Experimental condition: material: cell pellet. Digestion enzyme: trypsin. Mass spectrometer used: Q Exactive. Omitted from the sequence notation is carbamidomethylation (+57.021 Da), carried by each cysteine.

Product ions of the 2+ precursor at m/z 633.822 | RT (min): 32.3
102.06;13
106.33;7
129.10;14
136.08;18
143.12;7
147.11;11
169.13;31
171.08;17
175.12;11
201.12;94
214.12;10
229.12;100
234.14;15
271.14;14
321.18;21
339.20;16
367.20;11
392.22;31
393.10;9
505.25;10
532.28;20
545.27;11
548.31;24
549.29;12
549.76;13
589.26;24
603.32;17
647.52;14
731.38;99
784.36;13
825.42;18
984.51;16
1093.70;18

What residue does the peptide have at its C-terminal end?
K, that is, lysine.

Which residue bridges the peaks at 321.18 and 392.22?
Measured gap 71.04 versus residue mass 71.04: a match to alanine (A).

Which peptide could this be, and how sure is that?
VEVNYNGVASSK [99%]

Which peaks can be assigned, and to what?
102.06	imm. E
129.10	y1-H2O
136.08	imm. Y
147.11	y1
201.12	a2
214.12	VN internal
229.12	b2
234.14	y2
271.14	NGV internal
321.18	y3
392.22	y4
548.31	y6
825.42	y8

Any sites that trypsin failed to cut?
The peptide contains none.

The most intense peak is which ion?
Peak m/z 229.12 -> b2: the first 2 residues (VE), charge 1+.

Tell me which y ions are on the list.
y1, y2, y3, y4, y6 and y8.

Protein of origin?
Uncharacterized protein (HMPREF9195_01374, A0AA87TEP2, Treponema medium), residues 221 to 232.